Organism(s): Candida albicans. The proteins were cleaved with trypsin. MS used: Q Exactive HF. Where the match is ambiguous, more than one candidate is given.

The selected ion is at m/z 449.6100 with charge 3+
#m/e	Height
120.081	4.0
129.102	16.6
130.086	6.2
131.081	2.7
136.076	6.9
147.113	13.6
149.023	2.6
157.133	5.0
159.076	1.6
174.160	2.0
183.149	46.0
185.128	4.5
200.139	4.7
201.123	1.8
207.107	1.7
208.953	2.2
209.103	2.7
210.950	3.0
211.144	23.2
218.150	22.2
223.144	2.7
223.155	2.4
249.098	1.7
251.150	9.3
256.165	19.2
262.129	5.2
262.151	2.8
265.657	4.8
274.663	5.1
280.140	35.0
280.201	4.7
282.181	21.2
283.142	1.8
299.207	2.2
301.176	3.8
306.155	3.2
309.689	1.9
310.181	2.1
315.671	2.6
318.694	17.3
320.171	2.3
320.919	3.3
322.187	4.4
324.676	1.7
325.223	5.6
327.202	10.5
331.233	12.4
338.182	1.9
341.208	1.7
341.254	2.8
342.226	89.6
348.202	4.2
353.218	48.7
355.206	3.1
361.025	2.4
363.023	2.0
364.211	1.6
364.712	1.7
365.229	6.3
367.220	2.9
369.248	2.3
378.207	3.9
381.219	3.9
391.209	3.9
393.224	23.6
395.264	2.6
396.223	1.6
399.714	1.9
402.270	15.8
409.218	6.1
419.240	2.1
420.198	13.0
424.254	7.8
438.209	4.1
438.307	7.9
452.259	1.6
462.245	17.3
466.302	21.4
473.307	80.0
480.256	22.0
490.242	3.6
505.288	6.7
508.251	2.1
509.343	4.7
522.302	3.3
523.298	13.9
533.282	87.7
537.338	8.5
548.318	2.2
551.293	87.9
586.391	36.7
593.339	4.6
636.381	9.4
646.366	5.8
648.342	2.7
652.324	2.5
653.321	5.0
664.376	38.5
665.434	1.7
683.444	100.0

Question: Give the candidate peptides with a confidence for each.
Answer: AAHLSAIPIAAIAK
Confidence in the match: 0.99
Could also be: n/a

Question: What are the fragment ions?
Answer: y1-H2O 129.102, y1-NH3 130.086, SA-CO internal 131.081, y1 147.113, AI-CO internal 157.133, SA internal 159.076, IP-CO internal 183.149, AI internal 185.128, y2-H2O 200.139, y2-NH3 201.123, AH internal 209.103, IP internal 211.144, y2 218.150, HL-CO internal 223.155, HL internal 251.150, IAA internal 256.165, b3-H2O 262.129, b3 280.140, AIP internal 282.181, HLS-H2O internal 320.171, AHL internal 322.187, AAIA internal 327.202, y3 331.233, HLS internal 338.182, y7^2 342.226, PIAA internal 353.218, a4 365.229, IAAI internal 369.248, b8^2 381.219, b4 393.224, AIPI internal 395.264, y4 402.270, AHLS internal 409.218, a5 452.259, b5-H2O 462.245, PIAAI internal 466.302, y5 473.307, b5 480.256, a6 523.298, b6-H2O 533.282, PIAAIA internal 537.338, b6 551.293, y6 586.391, a7 636.381, b7-H2O 646.366, b7 664.376, y7 683.444